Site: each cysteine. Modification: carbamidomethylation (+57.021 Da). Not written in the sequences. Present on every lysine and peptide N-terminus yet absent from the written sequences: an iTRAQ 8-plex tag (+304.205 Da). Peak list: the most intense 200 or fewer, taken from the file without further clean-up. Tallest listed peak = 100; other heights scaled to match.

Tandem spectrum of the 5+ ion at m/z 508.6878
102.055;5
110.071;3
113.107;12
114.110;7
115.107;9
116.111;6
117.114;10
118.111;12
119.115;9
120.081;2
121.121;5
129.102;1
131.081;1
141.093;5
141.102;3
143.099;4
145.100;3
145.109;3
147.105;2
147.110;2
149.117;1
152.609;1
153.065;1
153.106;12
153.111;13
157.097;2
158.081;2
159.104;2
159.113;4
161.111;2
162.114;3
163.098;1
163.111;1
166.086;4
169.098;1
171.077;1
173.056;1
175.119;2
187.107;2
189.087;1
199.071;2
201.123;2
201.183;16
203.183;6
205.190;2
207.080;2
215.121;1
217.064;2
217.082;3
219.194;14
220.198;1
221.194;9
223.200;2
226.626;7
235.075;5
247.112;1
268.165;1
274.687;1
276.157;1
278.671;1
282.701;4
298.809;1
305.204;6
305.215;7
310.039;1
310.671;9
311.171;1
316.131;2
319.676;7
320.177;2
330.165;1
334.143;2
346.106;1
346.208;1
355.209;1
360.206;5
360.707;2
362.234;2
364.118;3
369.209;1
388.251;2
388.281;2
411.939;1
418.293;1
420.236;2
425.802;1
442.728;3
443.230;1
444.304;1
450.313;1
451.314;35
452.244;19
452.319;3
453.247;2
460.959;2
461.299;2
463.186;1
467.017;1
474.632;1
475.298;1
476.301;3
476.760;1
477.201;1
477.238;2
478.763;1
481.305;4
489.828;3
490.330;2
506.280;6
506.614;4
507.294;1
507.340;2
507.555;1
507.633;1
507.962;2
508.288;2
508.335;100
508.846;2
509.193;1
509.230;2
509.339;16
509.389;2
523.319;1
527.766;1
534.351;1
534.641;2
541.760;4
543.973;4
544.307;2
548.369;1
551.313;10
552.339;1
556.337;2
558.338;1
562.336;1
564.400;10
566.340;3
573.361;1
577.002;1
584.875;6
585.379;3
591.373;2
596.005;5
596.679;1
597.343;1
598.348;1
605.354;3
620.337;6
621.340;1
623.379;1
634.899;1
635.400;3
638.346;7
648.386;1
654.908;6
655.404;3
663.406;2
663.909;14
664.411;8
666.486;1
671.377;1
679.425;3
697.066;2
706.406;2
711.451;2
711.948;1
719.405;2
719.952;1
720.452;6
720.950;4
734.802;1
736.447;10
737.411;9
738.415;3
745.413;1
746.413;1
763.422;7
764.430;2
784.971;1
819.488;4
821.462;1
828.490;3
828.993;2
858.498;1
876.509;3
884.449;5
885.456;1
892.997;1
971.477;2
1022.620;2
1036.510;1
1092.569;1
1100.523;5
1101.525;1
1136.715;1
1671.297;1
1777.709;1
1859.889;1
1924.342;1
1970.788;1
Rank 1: M[Oxidation]VSVM[Oxidation]SELGTKGDLK
Chance of being right: 99%
Theoretical neutral mass: 2538.4165 Da
Bonds covered: 14 of 14
Precursor neutral mass: 2538.403 Da
Stretches of unproven order: none
Fragment annotation:
* 102.06 = imm. E
* 113.11 = tag reporter
* 114.11 = tag reporter
* 115.11 = tag reporter
* 116.11 = tag reporter
* 117.11 = tag reporter
* 118.11 = tag reporter
* 119.12 = tag reporter
* 121.12 = tag reporter
* 282.70 = y2^2+
* 305.22 = cleaved tag
* 316.13 = internal-SVM[Oxidation]-H2O
* 330.17 = internal-SEL
* 334.14 = internal-SVM[Oxidation]
* 346.11 = internal-M[Oxidation]SE-H2O
* 364.12 = internal-M[Oxidation]SE
* 451.31 = y1
* 452.24 = b1
* 452.32 = y1 M+1
* 453.25 = b1 M+1
* 463.19 = internal-VM[Oxidation]SE
* 477.20 = internal-M[Oxidation]SEL
* 523.32 = a2
* 551.31 = b2
* 564.40 = y2
* 573.36 = internal-GTK-H2O
* 584.88 = y5^2+
* 585.38 = y5^2+ M+1
* 591.37 = internal-GTK
* 605.35 = internal-KGD
* 620.34 = b3-H2O
* 621.34 = b3-H2O M+1
* 635.40 = y6^2+
* 638.35 = b3
* 648.39 = internal-GTKG
* 654.91 = y7-H2O^2+
* 655.40 = y7-H2O^2+ M+1
* 663.91 = y7^2+
* 664.41 = y7^2+ M+1
* 679.43 = y3
* 706.41 = internal-TKGD
* 711.45 = y8-H2O^2+
* 711.95 = y8-H2O^2+ M+1
* 719.41 = b4-H2O
* 720.45 = y8^2+
* 720.95 = y8^2+ M+1
* 736.45 = y4
* 737.41 = b4
* 738.42 = b4 M+1
* 784.97 = y9^2+
* 819.49 = y10-H2O^2+
* 828.49 = y10^2+
* 828.99 = y10^2+ M+1
* 884.45 = b5
* 885.46 = b5 M+1
* 893.00 = y11-H2O^2+
* 971.48 = b6
* 1036.51 = b7-CH4SO
* 1100.52 = b7
* 1101.53 = b7 M+1

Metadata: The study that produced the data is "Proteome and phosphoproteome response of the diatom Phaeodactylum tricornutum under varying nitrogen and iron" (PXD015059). The sample was sourced from Phaeodactylum tricornutum. Sample details: material: cells; fraction: fraction 3. Spectrometer: LTQ Orbitrap Velos.